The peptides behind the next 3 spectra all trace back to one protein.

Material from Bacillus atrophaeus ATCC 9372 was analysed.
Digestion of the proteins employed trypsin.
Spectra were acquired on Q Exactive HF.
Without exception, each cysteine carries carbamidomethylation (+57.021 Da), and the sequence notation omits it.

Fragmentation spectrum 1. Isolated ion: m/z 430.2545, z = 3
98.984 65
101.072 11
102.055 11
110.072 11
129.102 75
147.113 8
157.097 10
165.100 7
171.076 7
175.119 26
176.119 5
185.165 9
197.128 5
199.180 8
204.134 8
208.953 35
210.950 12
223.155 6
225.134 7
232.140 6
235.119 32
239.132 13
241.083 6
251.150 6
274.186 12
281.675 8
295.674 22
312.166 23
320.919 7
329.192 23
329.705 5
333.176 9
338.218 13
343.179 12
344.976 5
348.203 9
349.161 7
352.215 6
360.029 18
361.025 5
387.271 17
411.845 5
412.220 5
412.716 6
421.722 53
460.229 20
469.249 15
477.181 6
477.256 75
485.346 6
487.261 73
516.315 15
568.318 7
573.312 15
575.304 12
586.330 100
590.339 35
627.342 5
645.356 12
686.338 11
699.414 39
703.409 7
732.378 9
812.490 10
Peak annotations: 110.072 imm(H); 129.102 internal-VG-CO; 157.097 internal-VG; 165.100 y3++; 175.119 y1+; 223.155 internal-HI-CO; 225.134 b2-H2O+; 232.140 y2+; 235.119 internal-PH; 239.132 b4++; 251.150 internal-HI; 295.674 b5++; 312.166 y3-NH3+; 329.192 y3+; 348.203 internal-PHI; 349.161 internal-NPH; 352.215 b6++; 460.229 b4-NH3+; 469.249 y5-H2O+; 477.256 b4+; 487.261 y5+; 568.318 y6-H2O+; 573.312 b5-NH3+; 586.330 y6+; 590.339 b5+; 699.414 y7+; 812.490 y8+
Match: KNPHIIVGTPGR (confidence 0.99)
Probable second peptide in the scan: QSEELVR, 2+, precursor 430.73. Ions: 274.186 y2+; 387.271 y3+; 516.315 y4+; 645.356 y5+; 686.338 b6+

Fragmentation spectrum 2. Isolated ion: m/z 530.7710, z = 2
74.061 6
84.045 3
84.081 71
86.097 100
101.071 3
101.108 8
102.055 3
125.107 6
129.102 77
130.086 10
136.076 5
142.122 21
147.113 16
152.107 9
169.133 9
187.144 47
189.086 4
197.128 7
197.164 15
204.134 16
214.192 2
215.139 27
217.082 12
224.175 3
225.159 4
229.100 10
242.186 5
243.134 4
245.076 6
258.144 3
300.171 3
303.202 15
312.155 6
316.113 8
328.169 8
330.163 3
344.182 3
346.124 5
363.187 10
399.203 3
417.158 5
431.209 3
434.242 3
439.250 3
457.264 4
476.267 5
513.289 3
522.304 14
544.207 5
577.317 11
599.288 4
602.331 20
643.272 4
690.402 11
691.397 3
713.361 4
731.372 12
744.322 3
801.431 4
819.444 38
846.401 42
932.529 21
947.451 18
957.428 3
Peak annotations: 74.061 imm(T); 84.045 imm(E-H2O); 84.081 imm(K-NH3); 86.097 imm(L/I); 101.108 imm(K); 102.055 imm(E); 129.102 y1-H2O+; 130.086 y1-NH3+; 147.113 y1+; 187.144 a2+; 189.086 internal-TD-CO; 197.128 b2-H2O+; 204.134 y2+; 215.139 b2+; 217.082 internal-TD; 229.100 internal-PM; 245.076 internal-DE; 303.202 y3+; 312.155 b3-H2O+; 316.113 internal-DEA; 328.169 internal-PMV; 330.163 b3+; 346.124 internal-TDE; 399.203 internal-APMV; 417.158 internal-TDEA; 434.242 y4+; 602.331 y6+; 713.361 y7-H2O+; 731.372 y7+; 846.401 y8+; 947.451 y9+
Match: LTDEAPMVGK (confidence 0.99)
Probable second peptide in the scan: KIEITLSEK, 2+, precursor 530.82. Ions: 242.186 b2+; 363.187 y3+; 476.267 y4+; 577.317 y5+; 690.402 y6+; 819.444 y7+; 932.529 y8+

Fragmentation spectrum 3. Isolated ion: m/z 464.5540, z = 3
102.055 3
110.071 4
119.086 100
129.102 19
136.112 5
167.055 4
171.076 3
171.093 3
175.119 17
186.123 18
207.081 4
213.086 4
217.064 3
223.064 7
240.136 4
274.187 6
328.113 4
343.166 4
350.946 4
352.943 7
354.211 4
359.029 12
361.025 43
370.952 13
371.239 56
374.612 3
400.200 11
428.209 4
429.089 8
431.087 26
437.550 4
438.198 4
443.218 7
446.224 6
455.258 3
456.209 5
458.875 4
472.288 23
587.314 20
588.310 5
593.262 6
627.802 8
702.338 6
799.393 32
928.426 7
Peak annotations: 102.055 imm(E); 171.076 b2-CH4SO+; 175.119 y1+; 186.123 y3++; 207.081 a2+; 213.086 internal-PD; 217.064 b2-H2O+; 274.187 y2+; 328.113 internal-PDD; 354.211 y3-NH3+; 371.239 y3+; 400.200 y7++; 443.218 precursor-CH4SO+++; 446.224 internal-STKE; 455.258 y4-NH3+; 456.209 y8-NH3++; 458.875 precursor-NH3+++; 472.288 y4+; 587.314 y5+; 593.262 b5+; 702.338 y6+; 799.393 y7+
Match: M[+15.9949]STKEPDDTPVR (confidence 0.99)

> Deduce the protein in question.
DEAD-box ATP-dependent RNA helicase CshA (cshA, A0ABM5M4I0).

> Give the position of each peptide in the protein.
KNPHIIVGTPGR (120-131), MSTKEPDDTPVR (422-433), LTDEAPMVGK (434-443).

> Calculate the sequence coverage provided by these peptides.
They cover 7% of the protein, 34 of its 497 residues.